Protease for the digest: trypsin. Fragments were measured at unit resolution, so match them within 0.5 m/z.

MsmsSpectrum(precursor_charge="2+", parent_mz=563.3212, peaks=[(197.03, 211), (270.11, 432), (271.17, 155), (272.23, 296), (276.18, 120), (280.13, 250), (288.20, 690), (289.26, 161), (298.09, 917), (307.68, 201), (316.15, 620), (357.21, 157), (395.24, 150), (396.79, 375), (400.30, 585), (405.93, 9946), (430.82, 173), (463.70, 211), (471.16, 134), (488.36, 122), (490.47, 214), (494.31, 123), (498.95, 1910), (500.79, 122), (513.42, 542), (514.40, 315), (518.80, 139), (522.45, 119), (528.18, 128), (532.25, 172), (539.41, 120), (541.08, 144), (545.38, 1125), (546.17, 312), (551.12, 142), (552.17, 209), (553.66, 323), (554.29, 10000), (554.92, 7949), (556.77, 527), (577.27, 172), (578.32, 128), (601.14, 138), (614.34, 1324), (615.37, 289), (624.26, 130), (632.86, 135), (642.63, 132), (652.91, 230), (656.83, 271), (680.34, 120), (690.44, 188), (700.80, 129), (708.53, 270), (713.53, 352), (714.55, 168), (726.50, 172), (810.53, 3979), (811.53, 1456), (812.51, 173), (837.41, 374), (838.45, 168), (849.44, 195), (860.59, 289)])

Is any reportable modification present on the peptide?
None to report.

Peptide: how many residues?
9 residues in total.

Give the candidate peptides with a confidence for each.
EWPVTLKPR
Posterior probability: 99%
Not ruled out: none close

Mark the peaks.
272.23 -> y2 | 400.30 -> y3 | 513.42 -> y4 | 614.34 -> y5 | 713.53 -> y6 | 810.53 -> y7 | 405.93 -> y7 2+ | 498.95 -> y8 2+ | 316.15 -> b2 | 298.09 -> b2-H2O | 708.53 -> b6-H2O | 837.41 -> b7-NH3 | 288.20 -> a2 | 554.29 -> prec-H2O 2+ | 615.37 -> y5 iso1 | 714.55 -> y6 iso1 | 811.53 -> y7 iso1 | 838.45 -> b7-NH3 iso1

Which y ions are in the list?
y2, y3, y4, y5, y6, y7 and y8.

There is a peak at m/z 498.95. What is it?
m/z 498.95 is assigned as y8 2+, that is, the last 8 residues (WPVTLKPR), charge 2+.

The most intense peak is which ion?
Assignment for m/z 554.29: prec-H2O 2+, i.e. the whole peptide after loss of water.